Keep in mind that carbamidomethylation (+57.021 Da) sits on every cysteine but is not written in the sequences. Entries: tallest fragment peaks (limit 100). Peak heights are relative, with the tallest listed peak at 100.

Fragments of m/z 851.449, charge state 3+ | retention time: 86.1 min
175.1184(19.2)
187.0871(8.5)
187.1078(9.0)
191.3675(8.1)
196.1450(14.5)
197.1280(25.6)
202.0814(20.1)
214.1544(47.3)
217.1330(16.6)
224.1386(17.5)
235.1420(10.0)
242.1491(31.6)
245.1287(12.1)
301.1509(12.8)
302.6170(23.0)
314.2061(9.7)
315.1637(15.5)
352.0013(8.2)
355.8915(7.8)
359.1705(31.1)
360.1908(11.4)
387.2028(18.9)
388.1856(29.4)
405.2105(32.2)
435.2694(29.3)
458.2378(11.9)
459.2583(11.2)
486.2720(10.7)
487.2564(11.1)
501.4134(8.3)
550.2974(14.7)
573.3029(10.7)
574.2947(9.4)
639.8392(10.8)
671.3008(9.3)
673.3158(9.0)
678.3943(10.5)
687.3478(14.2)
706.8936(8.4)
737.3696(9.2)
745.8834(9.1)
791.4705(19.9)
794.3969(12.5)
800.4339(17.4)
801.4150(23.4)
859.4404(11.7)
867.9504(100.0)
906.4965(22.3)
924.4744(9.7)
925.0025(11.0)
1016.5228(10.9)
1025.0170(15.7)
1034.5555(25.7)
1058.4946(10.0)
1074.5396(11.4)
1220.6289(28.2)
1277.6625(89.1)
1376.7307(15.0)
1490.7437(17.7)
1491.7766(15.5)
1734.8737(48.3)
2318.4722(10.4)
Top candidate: QLYVSNLPFNVGWQDLKDLFR, probability 99%
Modifications: none; Molecular formula: C120H178N30O32; Intensity explained: 79%; Backbone bonds with an ion: 16 of 20; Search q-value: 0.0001; Source protein: RRM domain-containing protein (ASPBRDRAFT_121603, A0A1L9UNF0); Organism: Aspergillus brasiliensis; Precursor neutral mass: 2551.325 Da
Assignments:
175.1184	y1
187.1078	internal-VS
202.0814	internal-SN
214.1544	a2
217.1330	internal-PF-CO
224.1386	b2-H2O
242.1491	b2
245.1287	internal-PF
301.1509	internal-VSN
315.1637	internal-SNL
359.1705	internal-PFN
387.2028	b3-H2O
388.1856	b3-NH3
405.2105	b3
435.2694	y3
458.2378	internal-PFNV
486.2720	b4-H2O
487.2564	b4-NH3
550.2974	y4
573.3029	b5-H2O
574.2947	b5-NH3
678.3943	y5
687.3478	b6-H2O
737.3696	y12-NH3++
745.8834	y12++
791.4705	y6
800.4339	b7-H2O
801.4150	b7-NH3
859.4404	y14-NH3++
867.9504	y14++
906.4965	y7
924.4744	y15++
1016.5228	y17-NH3++
1025.0170	y17++
1034.5555	y8
1074.5396	y18++
1220.6289	y9
1277.6625	y10
1376.7307	y11
1490.7437	y12
1734.8737	y14

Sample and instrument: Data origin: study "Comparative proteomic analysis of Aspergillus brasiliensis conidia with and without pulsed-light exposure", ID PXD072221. The sample material stems from Aspergillus brasiliensis CBS 101740. Sample conditions: strain: CBS 101740; material: conidia; treatment: pulsed light; dose: 1.24 J/cm2. The proteins were cleaved with trypsin. Acquisition instrument: Q Exactive HF.